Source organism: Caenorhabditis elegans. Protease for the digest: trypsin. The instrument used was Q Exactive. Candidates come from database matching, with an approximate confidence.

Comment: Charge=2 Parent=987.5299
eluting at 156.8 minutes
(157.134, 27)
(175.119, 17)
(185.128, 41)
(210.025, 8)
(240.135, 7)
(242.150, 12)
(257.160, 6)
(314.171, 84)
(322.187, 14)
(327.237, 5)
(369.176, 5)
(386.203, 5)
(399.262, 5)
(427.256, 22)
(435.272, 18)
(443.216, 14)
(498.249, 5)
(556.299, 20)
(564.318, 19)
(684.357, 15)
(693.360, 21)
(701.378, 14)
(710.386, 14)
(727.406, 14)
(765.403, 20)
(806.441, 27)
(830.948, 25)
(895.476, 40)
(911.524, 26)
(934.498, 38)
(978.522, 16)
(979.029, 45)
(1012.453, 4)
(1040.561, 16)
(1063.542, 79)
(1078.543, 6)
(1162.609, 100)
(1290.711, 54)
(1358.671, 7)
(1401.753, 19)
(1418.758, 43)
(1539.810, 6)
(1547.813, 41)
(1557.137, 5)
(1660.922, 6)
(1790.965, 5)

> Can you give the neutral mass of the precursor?
1973.045 Da [(m/z − 1.00728) × 2].

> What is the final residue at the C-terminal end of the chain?
It is arginine (R).

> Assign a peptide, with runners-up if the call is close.
AIEIEQKVEQLEEIFR
ID confidence: 0.99
Also possible: n/a

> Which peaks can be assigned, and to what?
| m/z | ion |
|---|---|
| 175.12 | y1 |
| 322.19 | y2 |
| 435.27 | y3 |
| 564.32 | y4 |
| 693.36 | y5 |
| 806.44 | y6 |
| 934.50 | y7 |
| 1063.54 | y8 |
| 1162.61 | y9 |
| 1290.71 | y10 |
| 1418.76 | y11 |
| 1547.81 | y12 |
| 830.95 | y13^2 |
| 895.48 | y14^2 |
| 185.13 | b2 |
| 314.17 | b3 |
| 427.26 | b4 |
| 556.30 | b5 |
| 684.36 | b6 |
| 911.52 | b8 |
| 1040.56 | b9 |
| 1539.81 | b13 |
| 1401.75 | y11-17 |
| 701.38 | y11-17^2 |
| 765.40 | y12-18^2 |
| 157.13 | a2 |
| 399.26 | a4 |
| 978.52 | precursor-18^2 |
| 979.03 | precursor-17^2 |
| 242.15 | internal-QL |
| 257.16 | internal-QK |
| 386.20 | internal-EQK |

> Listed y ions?
y1, y2, y3, y4, y5, y6, y7, y8, y9, y10, y11, y12, y13 and y14.

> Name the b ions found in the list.
b2, b3, b4, b5, b6, b8, b9 and b13.

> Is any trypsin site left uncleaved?
1 skipped, after K7.

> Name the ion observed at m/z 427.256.
m/z 427.256 is due to b4, that is, the first 4 residues (AIEI), charge 1+.